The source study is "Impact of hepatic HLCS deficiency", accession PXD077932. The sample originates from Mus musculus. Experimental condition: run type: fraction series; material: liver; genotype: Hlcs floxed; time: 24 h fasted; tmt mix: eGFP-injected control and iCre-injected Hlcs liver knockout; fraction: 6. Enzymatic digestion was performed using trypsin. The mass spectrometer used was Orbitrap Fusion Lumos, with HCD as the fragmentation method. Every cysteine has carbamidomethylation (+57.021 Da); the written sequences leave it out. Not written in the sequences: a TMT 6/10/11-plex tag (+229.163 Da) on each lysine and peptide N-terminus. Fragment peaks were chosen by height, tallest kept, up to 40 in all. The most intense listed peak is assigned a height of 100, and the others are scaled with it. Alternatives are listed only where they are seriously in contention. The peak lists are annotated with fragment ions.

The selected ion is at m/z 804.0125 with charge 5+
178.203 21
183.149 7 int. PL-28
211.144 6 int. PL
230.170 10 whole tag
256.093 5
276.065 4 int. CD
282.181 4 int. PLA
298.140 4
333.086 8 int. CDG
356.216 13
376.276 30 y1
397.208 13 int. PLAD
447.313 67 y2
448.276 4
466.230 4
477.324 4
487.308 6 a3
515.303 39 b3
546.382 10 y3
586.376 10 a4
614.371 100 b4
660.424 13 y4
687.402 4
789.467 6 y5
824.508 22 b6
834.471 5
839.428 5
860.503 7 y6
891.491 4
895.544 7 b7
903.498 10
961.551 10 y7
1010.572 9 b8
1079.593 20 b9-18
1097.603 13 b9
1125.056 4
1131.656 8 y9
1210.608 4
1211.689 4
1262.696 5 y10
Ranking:
- VGEVPLADSILCDGLTDAFHNYHMGITAENVAK, 90%
Formula: C171[13C]8H281N43[15N]2O55S2
Monoisotopic mass: 4015.0225 Da
Matched intensity: 82%
Backbone bonds with an ion: 15 of 32
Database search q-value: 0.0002
Source protein: Acetyl-Coenzyme A acetyltransferase 3 (Acat3, Q80X81)
Position in protein: 137-169
Species: Mus musculus
Measured neutral mass: 4015.026 Da